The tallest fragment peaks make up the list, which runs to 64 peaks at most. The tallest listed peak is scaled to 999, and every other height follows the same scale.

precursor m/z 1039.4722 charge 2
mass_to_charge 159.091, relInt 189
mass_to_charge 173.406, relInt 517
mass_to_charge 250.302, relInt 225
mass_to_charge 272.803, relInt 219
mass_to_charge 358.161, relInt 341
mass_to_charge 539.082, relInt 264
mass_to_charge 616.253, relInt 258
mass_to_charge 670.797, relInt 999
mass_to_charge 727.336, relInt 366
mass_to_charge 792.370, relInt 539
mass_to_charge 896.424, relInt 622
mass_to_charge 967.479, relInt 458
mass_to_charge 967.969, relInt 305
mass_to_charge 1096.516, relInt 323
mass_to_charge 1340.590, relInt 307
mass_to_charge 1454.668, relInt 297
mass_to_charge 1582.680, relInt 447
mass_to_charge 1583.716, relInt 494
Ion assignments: 358.161 = internal EDL | 670.797 = b12 2+ | 727.336 = b13 2+ | 896.424 = b8 | 967.479 = b9 | 1096.516 = b10 | 1340.590 = b12 | 1582.680 = b14
Sequence: IAAHQM(ox)EVAEEDLEYVGAS
Conf.: strong, 85%
Competing matches: -
Elemental formula: C88H136N22O34S
Mass error: -0.6 ppm
Backbone bonds with an ion: 6 of 18
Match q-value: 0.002
Protein match: Carbon monoxide dehydrogenase large chain (cutL1, A0A0D8FW69)
Location: 576-594
Neutral mass: 2076.930 Da
Peptide ends: one end was not made by the enzyme

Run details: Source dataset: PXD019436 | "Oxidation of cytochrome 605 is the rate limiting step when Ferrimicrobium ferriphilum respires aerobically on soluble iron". Sample from Ferrimicrobium acidiphilum DSM 19497. The sample: strain: DSM 19497; material: cells. Digest: trypsin. MS instrument: Orbitrap Fusion | fragmentation: HCD.